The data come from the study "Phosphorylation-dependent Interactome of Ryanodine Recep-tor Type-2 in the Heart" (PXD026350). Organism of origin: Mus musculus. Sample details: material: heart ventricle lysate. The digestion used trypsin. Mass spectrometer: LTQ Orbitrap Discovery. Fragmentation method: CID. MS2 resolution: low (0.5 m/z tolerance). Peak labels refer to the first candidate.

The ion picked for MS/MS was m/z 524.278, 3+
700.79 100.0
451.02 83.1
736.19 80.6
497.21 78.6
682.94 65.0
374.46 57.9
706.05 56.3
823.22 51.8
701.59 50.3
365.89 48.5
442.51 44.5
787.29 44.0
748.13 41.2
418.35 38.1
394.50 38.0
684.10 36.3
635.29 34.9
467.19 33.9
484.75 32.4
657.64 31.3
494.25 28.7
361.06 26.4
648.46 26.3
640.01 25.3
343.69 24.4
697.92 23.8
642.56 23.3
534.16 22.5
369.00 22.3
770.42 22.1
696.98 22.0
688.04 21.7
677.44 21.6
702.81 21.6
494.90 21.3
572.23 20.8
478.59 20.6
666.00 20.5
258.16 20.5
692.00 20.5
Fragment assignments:
- 635.29: y6
- 736.19: y7
- 823.22: y8
- 657.64: y12^2
- 700.79: y13^2
- 258.16: b2
- 748.13: b6
- 374.46: b6^2
- 418.35: b7^2
- 369.00: y7^2 or b3-NH3
Best match: [Carbamidomethyl]-LSKYQASTSNTVSK
Chance of being right: 35%
Neutral mass: 1569.812 Da